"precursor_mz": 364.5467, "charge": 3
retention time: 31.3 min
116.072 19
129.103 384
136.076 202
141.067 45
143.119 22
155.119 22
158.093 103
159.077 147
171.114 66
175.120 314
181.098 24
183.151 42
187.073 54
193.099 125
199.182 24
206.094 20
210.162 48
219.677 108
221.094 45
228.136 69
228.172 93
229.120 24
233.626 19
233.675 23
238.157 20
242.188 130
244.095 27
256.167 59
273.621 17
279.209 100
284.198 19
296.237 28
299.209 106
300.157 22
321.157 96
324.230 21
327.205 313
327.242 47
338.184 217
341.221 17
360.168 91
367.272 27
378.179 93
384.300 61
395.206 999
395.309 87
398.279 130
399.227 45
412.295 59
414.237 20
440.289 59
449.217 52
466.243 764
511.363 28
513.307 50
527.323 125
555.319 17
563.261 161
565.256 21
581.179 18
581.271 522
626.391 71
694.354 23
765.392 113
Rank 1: VKVAIDAGYR
Probability correct: 0.98
Other possibilities: -
Modifications: none | Precursor mass error: +4.4 ppm | Matched intensity: 71% | Cleavages seen: 8 of 9 | Source protein: Aldo-keto reductase family 1 member B10 (AKR1B10, O60218) | Taxon: Homo sapiens | Precursor neutral mass: 1090.618 Da | Order not fixed by the main ion series: V1-K2
Interpreted peaks: 136.08 = imm(Y), 143.12 = internal VA-CO, 155.12 = b3-H2O^2, 158.09 = y1-NH3, 159.08 = internal DA-CO, 171.11 = internal VA, 175.12 = y1, 187.07 = internal DA, 193.10 = internal GY-CO, 210.16 = b2-H2O, 221.09 = internal GY, 228.17 = b2, 229.12 = internal ID, 233.63 = y4^2, 244.10 = internal DAG, 284.20 = internal VAI, 299.21 = internal KVA, 300.16 = internal AID, 321.16 = y2-NH3, 327.24 = b3, 338.18 = y2, 378.18 = y3-NH3, 395.21 = y3, 398.28 = b4, 399.23 = internal VAID, 412.30 = internal KVAI, 449.22 = y4-NH3, 466.24 = y4, 511.36 = b5, 563.26 = y5-H2O, 581.27 = y5, 626.39 = b6, 694.35 = y6, 765.39 = y7

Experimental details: Species of origin: Homo sapiens. How were the ions fragmented? By HCD.